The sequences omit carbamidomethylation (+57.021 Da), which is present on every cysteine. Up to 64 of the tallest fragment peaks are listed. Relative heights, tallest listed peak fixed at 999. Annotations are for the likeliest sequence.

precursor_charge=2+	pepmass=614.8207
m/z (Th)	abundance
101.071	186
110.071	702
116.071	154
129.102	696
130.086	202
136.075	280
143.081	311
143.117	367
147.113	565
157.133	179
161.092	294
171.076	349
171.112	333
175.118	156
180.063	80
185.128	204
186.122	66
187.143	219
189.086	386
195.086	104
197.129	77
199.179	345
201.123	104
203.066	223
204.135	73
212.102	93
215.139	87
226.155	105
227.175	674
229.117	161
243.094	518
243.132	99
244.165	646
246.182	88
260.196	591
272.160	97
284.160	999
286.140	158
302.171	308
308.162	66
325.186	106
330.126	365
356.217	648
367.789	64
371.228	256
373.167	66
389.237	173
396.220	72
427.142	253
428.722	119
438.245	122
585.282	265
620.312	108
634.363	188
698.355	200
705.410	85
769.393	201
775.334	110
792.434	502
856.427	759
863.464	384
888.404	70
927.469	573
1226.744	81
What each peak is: y1 +K at 147.113, y2 +P at 244.165, y4 +GH at 438.245, y5 +M(+15.99) at 585.282, y6 +L at 698.355, y7 +A at 769.393, y8 +S at 856.427, y8++ at 428.722, y9 +A at 927.469, b2 +ST at 189.086, b3 +L at 302.171, y1-H2O at 129.102, y1-NH3 at 130.086, y2-H2O at 226.155, y6-CH4SO at 634.363, y8-CH4SO at 792.434, b2-H2O at 171.076, b3-H2O at 284.160, a2 at 161.092, int. LAS at 272.160, imm(H) at 110.071
Candidate: STLASALM(+15.99)GHPK
Certainty: 99%
Runners-up: none found
Formula: C52H89N15O17S
Theoretical neutral mass: 1227.6282 Da
Matched intensity: 48%
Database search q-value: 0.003

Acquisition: The protease here was trypsin. Mass spectrometer used: Q Exactive. The peak lists were processed by MaxQuant, which moves fragments of known charge to their 1+ m/z.